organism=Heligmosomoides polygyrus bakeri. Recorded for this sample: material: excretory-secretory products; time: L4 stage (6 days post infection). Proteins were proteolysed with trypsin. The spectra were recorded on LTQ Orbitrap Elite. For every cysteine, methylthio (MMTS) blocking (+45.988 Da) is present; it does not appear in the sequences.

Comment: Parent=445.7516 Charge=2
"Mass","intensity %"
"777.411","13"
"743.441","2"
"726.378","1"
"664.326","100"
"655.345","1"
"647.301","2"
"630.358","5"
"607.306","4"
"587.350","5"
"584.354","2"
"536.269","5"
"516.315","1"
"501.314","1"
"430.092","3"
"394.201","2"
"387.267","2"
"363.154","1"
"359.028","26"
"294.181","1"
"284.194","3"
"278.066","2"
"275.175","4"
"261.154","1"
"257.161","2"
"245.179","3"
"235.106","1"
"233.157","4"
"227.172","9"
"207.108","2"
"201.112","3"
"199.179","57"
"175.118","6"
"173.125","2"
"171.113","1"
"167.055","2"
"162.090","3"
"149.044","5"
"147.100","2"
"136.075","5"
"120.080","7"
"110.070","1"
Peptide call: LIGACLVR [99%]
Molecular formula: C38H71N11O9S2
Calculated monoisotopic mass: 889.4878 Da
Error: +1.0 ppm
Intensity explained: 68%
Bond coverage: 6 of 7
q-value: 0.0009
Precursor neutral mass: 889.489 Da
Order not shown by the fragments: L6-V7
Matched peaks: 664.326 [y6], 199.179 [a2], 777.411 [y7], 227.172 [b2], 175.118 [y1], 536.269 [y4], 607.306 [y5], 284.194 [b3], 387.267 [y3], 257.161 [y2-17], 647.301 [y6-17], 171.113 [internal IG]